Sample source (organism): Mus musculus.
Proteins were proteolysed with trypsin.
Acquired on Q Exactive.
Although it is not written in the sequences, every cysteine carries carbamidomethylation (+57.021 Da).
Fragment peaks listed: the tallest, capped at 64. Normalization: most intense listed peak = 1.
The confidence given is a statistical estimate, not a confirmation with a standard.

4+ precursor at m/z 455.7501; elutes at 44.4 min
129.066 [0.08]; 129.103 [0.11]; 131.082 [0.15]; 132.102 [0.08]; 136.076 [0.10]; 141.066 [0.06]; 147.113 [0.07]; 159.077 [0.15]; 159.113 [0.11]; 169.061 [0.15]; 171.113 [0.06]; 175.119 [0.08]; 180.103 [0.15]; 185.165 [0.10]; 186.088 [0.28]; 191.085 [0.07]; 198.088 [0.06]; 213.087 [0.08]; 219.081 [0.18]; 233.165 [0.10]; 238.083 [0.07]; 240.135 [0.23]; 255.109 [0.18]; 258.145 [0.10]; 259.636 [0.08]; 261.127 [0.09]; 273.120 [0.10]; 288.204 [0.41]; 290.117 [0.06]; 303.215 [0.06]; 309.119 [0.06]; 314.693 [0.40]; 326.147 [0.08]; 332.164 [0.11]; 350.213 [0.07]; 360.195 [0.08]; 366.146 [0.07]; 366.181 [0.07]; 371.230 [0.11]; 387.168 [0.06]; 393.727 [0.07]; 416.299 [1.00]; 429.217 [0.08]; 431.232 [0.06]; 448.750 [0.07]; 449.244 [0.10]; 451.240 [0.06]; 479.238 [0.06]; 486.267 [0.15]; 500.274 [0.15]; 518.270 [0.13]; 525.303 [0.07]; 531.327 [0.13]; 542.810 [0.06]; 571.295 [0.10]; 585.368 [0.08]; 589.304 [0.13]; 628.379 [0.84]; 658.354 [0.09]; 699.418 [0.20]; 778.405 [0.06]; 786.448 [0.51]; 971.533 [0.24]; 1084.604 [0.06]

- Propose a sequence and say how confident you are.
  ASVIM[+15.9949]AFIGQSAPDIRK (99%)

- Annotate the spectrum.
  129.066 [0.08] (unassigned); 129.103 [0.11] (y1-H2O); 131.082 [0.15] (a2); 132.102 [0.08] (unassigned); 136.076 [0.10] (unassigned); 141.066 [0.06] (b2-H2O); 147.113 [0.07] (y1); 159.077 [0.15] (b2); 159.113 [0.11] (unassigned); 169.061 [0.15] (unassigned); 171.113 [0.06] (int. IG); 175.119 [0.08] (unassigned); 180.103 [0.15] (unassigned); 185.165 [0.10] (unassigned); 186.088 [0.28] (int. GQ); 191.085 [0.07] (int. M[+15.9949]A-CO); 198.088 [0.06] (unassigned); 213.087 [0.08] (int. PD); 219.081 [0.18] (int. M[+15.9949]A); 233.165 [0.10] (unassigned); 238.083 [0.07] (unassigned); 240.135 [0.23] (b3-H2O); 255.109 [0.18] (int. GQS-H2O); 258.145 [0.10] (b3); 259.636 [0.08] (unassigned); 261.127 [0.09] (int. IM[+15.9949]); 273.120 [0.10] (int. GQS); 288.204 [0.41] (unassigned); 290.117 [0.06] (unassigned); 303.215 [0.06] (y2); 309.119 [0.06] (unassigned); 314.693 [0.40] (y5(2+)); 326.147 [0.08] (unassigned); 332.164 [0.11] (int. IM[+15.9949]A); 350.213 [0.07] (y6(2+)); 360.195 [0.08] (int. VIM[+15.9949]); 366.146 [0.07] (unassigned); 366.181 [0.07] (unassigned); 371.230 [0.11] (b4); 387.168 [0.06] (unassigned); 393.727 [0.07] (y7(2+)); 416.299 [1.00] (y3); 429.217 [0.08] (unassigned); 431.232 [0.06] (int. VIM[+15.9949]A); 448.750 [0.07] (y8-H2O(2+)); 449.244 [0.10] (y8-NH3(2+)); 451.240 [0.06] (unassigned); 479.238 [0.06] (unassigned); 486.267 [0.15] (y9(2+)); 500.274 [0.15] (unassigned); 518.270 [0.13] (b5); 525.303 [0.07] (b6-CH4SO); 531.327 [0.13] (y4); 542.810 [0.06] (y10(2+)); 571.295 [0.10] (b6-H2O); 585.368 [0.08] (unassigned); 589.304 [0.13] (b6); 628.379 [0.84] (y5); 658.354 [0.09] (unassigned); 699.418 [0.20] (y6); 778.405 [0.06] (unassigned); 786.448 [0.51] (y7); 971.533 [0.24] (y9); 1084.604 [0.06] (y10)

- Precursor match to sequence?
  Expected m/z 455.7488; deviation +2.8 ppm.

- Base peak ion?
  The signal at m/z 416.299 corresponds to y3, namely the last 3 residues (IRK), charge 1+.

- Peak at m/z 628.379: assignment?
  mz=628.379; ion=y5; description=the last 5 residues (PDIRK), charge 1+